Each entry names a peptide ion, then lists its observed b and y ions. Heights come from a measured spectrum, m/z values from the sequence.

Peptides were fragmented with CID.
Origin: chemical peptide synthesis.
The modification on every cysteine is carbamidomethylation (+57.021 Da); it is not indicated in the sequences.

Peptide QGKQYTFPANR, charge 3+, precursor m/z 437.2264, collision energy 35
175.119 <4> (y(1))
186.087 <1> (b(2))
229.130 <43> (y(4)(2+))
289.162 <5> (y(2))
302.664 <16> (y(5)(2+))
314.182 <1> (b(3))
353.680 <10> (b(6)(2+))
360.199 <12> (y(3))
427.214 <52> (b(7)(2+))
442.241 <1> (b(4))
457.252 <100> (y(4))
498.749 <1> (y(8)(2+))
511.259 <1> (b(9)(2+))
568.280 <2> (b(10)(2+))
591.307 <3> (y(10)(2+))
604.320 <16> (y(5))
605.304 <6> (b(5))
705.368 <2> (y(6))
706.352 <5> (b(6))
853.420 <7> (b(7))

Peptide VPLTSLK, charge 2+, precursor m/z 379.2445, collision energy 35
147.113 <1> (y(1))
197.128 <5> (b(2))
224.642 <1> (y(4)(2+))
260.197 <1> (y(2))
281.184 <1> (y(5)(2+))
310.213 <1> (b(3))
329.710 <100> (y(6)(2+))
347.229 <1> (y(3))
411.260 <1> (b(4))
448.277 <4> (y(4))
498.292 <1> (b(5))
561.361 <20> (y(5))
611.376 <1> (b(6))
658.413 <24> (y(6))

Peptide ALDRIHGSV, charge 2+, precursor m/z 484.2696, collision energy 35
185.128 <1> (b(2))
200.103 <1> (y(4)(2+))
205.118 <1> (y(2))
262.140 <1> (y(3))
285.174 <1> (b(5)(2+))
300.155 <1> (b(3))
334.696 <1> (y(6)(2+))
353.703 <6> (b(6)(2+))
382.214 <8> (b(7)(2+))
392.209 <3> (y(7)(2+))
399.199 <4> (y(4))
425.730 <21> (b(8)(2+))
448.751 <4> (y(8)(2+))
456.257 <100> (b(4))
512.283 <1> (y(5))
569.341 <4> (b(5))
668.384 <1> (y(6))
706.399 <9> (b(6))
763.421 <1> (b(7))
783.411 <3> (y(7))
850.453 <1> (b(8))
896.495 <1> (y(8))

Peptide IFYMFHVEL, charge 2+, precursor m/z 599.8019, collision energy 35
249.140 <1> (y(4)(2+))
261.145 <25> (y(2))
261.160 <25> (b(2))
360.213 <2> (y(3))
388.194 <2> (y(6)(2+))
420.199 <14> (b(6)(2+))
424.223 <9> (b(3))
497.272 <6> (y(4))
534.255 <100> (b(8)(2+))
543.260 <24> (y(8)(2+))
555.264 <15> (b(4))
644.340 <12> (y(5))
702.332 <4> (b(5))
775.381 <10> (y(6))
839.391 <9> (b(6))
938.444 <79> (y(7))
938.459 <79> (b(7))
1067.502 <10> (b(8))
1085.512 <6> (y(8))

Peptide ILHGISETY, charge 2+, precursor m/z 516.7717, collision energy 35
182.081 <40> (y(1))
211.132 <1> (b(4)(2+))
227.175 <2> (b(2))
283.129 <43> (y(2))
311.190 <1> (b(6)(2+))
364.234 <6> (b(3))
375.711 <1> (b(7)(2+))
403.688 <5> (y(7)(2+))
412.171 <23> (y(3))
421.256 <3> (b(4))
426.235 <41> (b(8)(2+))
460.230 <1> (y(8)(2+))
499.203 <25> (y(4))
534.340 <34> (b(5))
612.288 <1> (y(5))
621.372 <9> (b(6))
669.309 <3> (y(6))
750.414 <49> (b(7))
806.368 <4> (y(7))
851.462 <100> (b(8))
919.452 <1> (y(8))

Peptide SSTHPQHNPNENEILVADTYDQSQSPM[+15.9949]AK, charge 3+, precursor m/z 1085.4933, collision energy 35
339.168 <1> (y(6)(2+))
365.185 <1> (y(3))
388.178 <1> (b(7)(2+))
413.178 <1> (b(4))
445.199 <1> (b(8)(2+))
462.238 <17> (y(4))
504.227 <2> (y(9)(2+))
510.231 <1> (b(5))
549.270 <13> (y(5))
585.758 <1> (y(10)(2+))
615.268 <2> (b(11)(2+))
636.282 <1> (y(11)(2+))
638.289 <1> (b(6))
672.290 <5> (b(12)(2+))
677.329 <5> (y(6))
729.314 <1> (y(13)(2+))
736.811 <13> (b(13)(2+))
764.361 <14> (y(7))
775.348 <4> (b(7))
793.353 <34> (b(14)(2+))
835.391 <4> (y(15)(2+))
849.895 <58> (b(15)(2+))
889.391 <9> (b(8))
892.419 <12> (y(8))
899.429 <100> (b(16)(2+))
934.948 <46> (b(17)(2+))
956.454 <2> (y(17)(2+))
986.444 <1> (b(9))
992.461 <25> (b(18)(2+))
1007.446 <27> (y(9))
1042.985 <27> (b(19)(2+))
1077.997 <1> (y(19)(2+))
1100.487 <1> (b(10))
1124.517 <18> (b(20)(2+))
1135.018 <1> (y(20)(2+))
1170.510 <20> (y(10))
1182.030 <25> (b(21)(2+))
1183.544 <5> (y(21)(2+))
1229.529 <5> (b(11))
1240.566 <3> (y(22)(2+))
1246.060 <30> (b(22)(2+))
1271.557 <19> (y(11))
1289.576 <15> (b(23)(2+))
1309.095 <2> (y(23)(2+))
1343.572 <2> (b(12))
1353.605 <52> (b(24)(2+))
1386.584 <30> (y(12))
1397.121 <57> (b(25)(2+))
1421.651 <6> (y(25)(2+))
1445.647 <2> (b(26)(2+))
1457.621 <38> (y(13))
1472.615 <1> (b(13))
1519.165 <7> (b(27)(2+))
1540.704 <1> (y(27)(2+))
1556.690 <14> (y(14))
1585.699 <6> (b(14))
1669.774 <7> (y(15))
1698.783 <4> (b(15))
1782.858 <1> (y(16))
1797.851 <4> (b(16))
1868.889 <2> (b(17))
1983.916 <1> (b(18))

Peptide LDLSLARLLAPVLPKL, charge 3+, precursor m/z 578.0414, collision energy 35
229.118 <8> (b(2))
260.197 <1> (y(2))
285.205 <1> (y(5)(2+))
333.731 <75> (y(6)(2+))
342.202 <4> (b(3))
357.250 <13> (y(3))
369.250 <18> (y(7)(2+))
385.232 <4> (b(7)(2+))
425.792 <1> (y(8)(2+))
429.234 <3> (b(4))
441.774 <14> (b(8)(2+))
470.334 <9> (y(4))
482.334 <2> (y(9)(2+))
498.316 <33> (b(9)(2+))
533.835 <48> (b(10)(2+))
542.318 <6> (b(5))
560.384 <8> (y(10)(2+))
569.402 <8> (y(5))
582.361 <1> (b(11)(2+))
595.903 <26> (y(11)(2+))
613.356 <1> (b(6))
631.895 <6> (b(12)(2+))
652.445 <20> (y(12)(2+))
666.455 <100> (y(6))
688.437 <14> (b(13)(2+))
695.961 <47> (y(13)(2+))
736.964 <1> (b(14)(2+))
737.492 <47> (y(7))
752.503 <84> (y(14)(2+))
769.457 <2> (b(7))
801.011 <3> (b(15)(2+))
810.016 <15> (y(15)(2+))
850.576 <4> (y(8))
882.541 <10> (b(8))
963.660 <2> (y(9))
995.625 <11> (b(9))
1066.662 <27> (b(10))
1163.715 <1> (b(11))
1262.783 <1> (b(12))
1375.867 <1> (b(13))

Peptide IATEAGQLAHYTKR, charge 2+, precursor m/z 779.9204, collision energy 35
286.176 <5> (b(3))
303.214 <15> (y(2))
404.262 <25> (y(3))
415.219 <7> (b(4))
486.256 <8> (b(5))
537.296 <16> (y(9)(2+))
543.277 <7> (b(6))
567.325 <58> (y(4))
572.815 <22> (y(10)(2+))
578.293 <10> (b(11)(2+))
628.817 <14> (b(12)(2+))
637.336 <28> (y(11)(2+))
671.336 <15> (b(7))
687.860 <94> (y(12)(2+))
692.865 <12> (b(13)(2+))
704.384 <100> (y(5))
723.378 <48> (y(13)(2+))
775.421 <20> (y(6))
784.420 <2> (b(8))
855.457 <7> (b(9))
888.505 <53> (y(7))
992.516 <28> (b(10))
1016.564 <21> (y(8))
1073.585 <75> (y(9))
1144.622 <29> (y(10))
1155.579 <15> (b(11))
1256.627 <9> (b(12))
1273.665 <3> (y(11))
1374.712 <3> (y(12))
1384.722 <45> (b(13))
1445.750 <1> (y(13))

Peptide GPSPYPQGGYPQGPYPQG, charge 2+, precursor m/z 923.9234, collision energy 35
301.151 <10> (y(3))
339.166 <1> (b(4))
464.214 <1> (y(4))
502.230 <20> (b(5))
561.267 <2> (y(5))
599.282 <1> (b(6))
618.288 <17> (y(6))
727.341 <9> (b(7))
746.347 <2> (y(7))
784.362 <4> (b(8))
841.384 <10> (b(9))
843.400 <100> (y(8))
1004.447 <93> (b(10))
1006.463 <9> (y(9))
1063.484 <5> (y(10))
1101.500 <2> (b(11))
1120.506 <11> (y(11))
1229.559 <26> (b(12))
1248.564 <1> (y(12))
1286.580 <4> (b(13))
1345.617 <42> (y(13))
1383.633 <1> (b(14))
1508.680 <1> (y(14))
1546.696 <29> (b(15))
1605.733 <1> (y(15))
1643.749 <1> (b(16))

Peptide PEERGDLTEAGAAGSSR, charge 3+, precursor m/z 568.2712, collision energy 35
175.095 <1> (y(3)(2+))
175.119 <1> (y(1))
227.103 <5> (b(2))
239.124 <1> (y(5)(2+))
262.151 <2> (y(2))
274.643 <1> (y(6)(2+))
285.138 <1> (b(5)(2+))
303.154 <1> (y(7)(2+))
338.672 <2> (y(8)(2+))
342.651 <5> (b(6)(2+))
349.183 <8> (y(3))
356.145 <2> (b(3))
399.193 <3> (b(7)(2+))
403.194 <1> (y(9)(2+))
406.204 <81> (y(4))
449.717 <12> (b(8)(2+))
453.717 <2> (y(10)(2+))
477.242 <59> (y(5))
510.259 <1> (y(11)(2+))
512.246 <3> (b(4))
514.238 <46> (b(9)(2+))
548.279 <26> (y(6))
549.757 <65> (b(10)(2+))
578.267 <13> (b(11)(2+))
596.284 <3> (y(13)(2+))
605.300 <100> (y(7))
613.786 <34> (b(12)(2+))
649.305 <38> (b(13)(2+))
674.334 <2> (y(14)(2+))
676.337 <28> (y(8))
677.815 <13> (b(14)(2+))
684.295 <5> (b(6))
721.331 <3> (b(15)(2+))
738.856 <55> (y(15)(2+))
764.847 <1> (b(16)(2+))
797.379 <7> (b(7))
803.377 <3> (y(16)(2+))
805.380 <7> (y(9))
898.427 <6> (b(8))
906.428 <1> (y(10))
1019.512 <1> (y(11))
1027.469 <6> (b(9))
1098.506 <3> (b(10))
1155.528 <2> (b(11))
1191.560 <1> (y(13))
1226.565 <1> (b(12))